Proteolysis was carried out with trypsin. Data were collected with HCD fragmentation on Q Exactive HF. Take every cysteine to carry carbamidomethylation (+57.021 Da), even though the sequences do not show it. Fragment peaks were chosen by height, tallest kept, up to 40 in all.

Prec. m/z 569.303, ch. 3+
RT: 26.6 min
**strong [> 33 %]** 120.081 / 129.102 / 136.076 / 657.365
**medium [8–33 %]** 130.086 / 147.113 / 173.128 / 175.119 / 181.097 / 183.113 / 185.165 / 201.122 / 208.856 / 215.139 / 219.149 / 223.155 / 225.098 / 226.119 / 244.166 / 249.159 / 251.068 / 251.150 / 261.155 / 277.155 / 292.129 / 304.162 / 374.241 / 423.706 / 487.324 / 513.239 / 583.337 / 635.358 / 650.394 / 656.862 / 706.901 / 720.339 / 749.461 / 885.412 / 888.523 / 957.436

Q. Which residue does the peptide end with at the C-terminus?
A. Lysine (K)

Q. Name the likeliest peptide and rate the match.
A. SHKEFEAQVYILNK
Posterior probability: 99%

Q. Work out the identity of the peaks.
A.
147.113 y1
261.155 y2
374.241 y3
487.324 y4
244.166 y4^2
650.394 y5
749.461 y6
225.098 b2
957.436 b8
129.102 y1-18
130.086 y1-17
249.159 internal-YI-28
277.155 internal-YI
120.081 imm F
136.076 imm Y

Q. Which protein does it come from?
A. Elongation factor Tu (PMEA_00002733, A0AAU9WCM2, Pocillopora meandrina), residues 316 to 329.

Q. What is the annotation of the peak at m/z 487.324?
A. m/z 487.324 is assigned as y4, that is, the last 4 residues (ILNK), charge 1+.

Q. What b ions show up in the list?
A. b2 and b8.

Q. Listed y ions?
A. y1, y2, y3, y4, y5 and y6.